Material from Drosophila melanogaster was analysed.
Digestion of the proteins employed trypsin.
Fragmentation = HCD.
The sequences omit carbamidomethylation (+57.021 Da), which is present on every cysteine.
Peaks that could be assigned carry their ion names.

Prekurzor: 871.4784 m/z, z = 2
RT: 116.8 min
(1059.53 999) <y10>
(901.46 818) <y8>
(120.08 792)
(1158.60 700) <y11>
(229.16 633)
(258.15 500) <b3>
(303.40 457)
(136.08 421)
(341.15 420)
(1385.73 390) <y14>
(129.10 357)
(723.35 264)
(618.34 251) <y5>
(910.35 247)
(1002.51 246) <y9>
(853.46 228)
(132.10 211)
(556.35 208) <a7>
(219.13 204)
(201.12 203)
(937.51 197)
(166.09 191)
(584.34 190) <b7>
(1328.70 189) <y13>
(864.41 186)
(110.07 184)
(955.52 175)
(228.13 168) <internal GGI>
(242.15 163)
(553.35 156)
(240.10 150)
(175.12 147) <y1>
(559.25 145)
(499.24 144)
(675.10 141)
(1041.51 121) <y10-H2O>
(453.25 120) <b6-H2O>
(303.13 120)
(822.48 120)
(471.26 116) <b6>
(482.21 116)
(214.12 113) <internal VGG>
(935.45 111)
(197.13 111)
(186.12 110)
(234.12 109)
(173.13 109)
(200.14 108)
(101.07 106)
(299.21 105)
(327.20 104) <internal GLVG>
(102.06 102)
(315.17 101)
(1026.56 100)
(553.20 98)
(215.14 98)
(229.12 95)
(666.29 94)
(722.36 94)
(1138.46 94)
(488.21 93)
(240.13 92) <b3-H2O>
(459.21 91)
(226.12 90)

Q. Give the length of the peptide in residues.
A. The peptide is 18 residues long.

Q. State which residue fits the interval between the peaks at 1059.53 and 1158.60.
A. Difference 99.07, in line with valine (V) (residue mass 99.07).

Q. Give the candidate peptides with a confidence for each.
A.
1. SGLVGGIVGTPADMVNVR - 90%